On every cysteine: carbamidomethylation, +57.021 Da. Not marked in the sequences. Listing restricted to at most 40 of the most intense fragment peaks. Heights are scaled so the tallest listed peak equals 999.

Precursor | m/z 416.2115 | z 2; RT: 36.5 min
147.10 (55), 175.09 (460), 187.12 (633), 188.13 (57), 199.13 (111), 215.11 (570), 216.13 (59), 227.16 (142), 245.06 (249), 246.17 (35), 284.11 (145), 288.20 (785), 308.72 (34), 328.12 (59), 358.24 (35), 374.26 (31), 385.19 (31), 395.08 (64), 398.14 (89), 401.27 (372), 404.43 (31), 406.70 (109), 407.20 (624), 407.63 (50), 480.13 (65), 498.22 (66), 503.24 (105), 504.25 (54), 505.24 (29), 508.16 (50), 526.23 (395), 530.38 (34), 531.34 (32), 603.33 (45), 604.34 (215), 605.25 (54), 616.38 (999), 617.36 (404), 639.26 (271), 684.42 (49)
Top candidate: EGDELLR
Chance of being right: 99%
Next best: -
Modifications: none | Calculated mass: 830.4134 Da | Mass error: -5.9 ppm | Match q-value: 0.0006 | Protein's organism: Prymnesium parvum | Measured neutral mass: 830.408 Da | Order taken from the database: E1-G2
Interpreted peaks: [(175.09, "y1"), (187.12, "b2"), (284.11, "b3-H2O"), (288.20, "y2"), (401.27, "y3"), (407.20, "precursor-H2O^2"), (526.23, "b5-H2O"), (530.38, "y4"), (639.26, "b6-H2O"), (684.42, "y6-H2O")]

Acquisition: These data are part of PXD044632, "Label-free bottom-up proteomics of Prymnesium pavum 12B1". The sample is from Prymnesium parvum. Conditions of this sample: strain: 12B1; material: lyophilized cell pellet; extract: tryptic peptides (urea/SDS lysate). Proteolysis was carried out with trypsin. The fragmentation method was CID, and the measurements were made on Orbitrap Fusion. Low-resolution MS/MS; allow 0.5 m/z on fragment masses.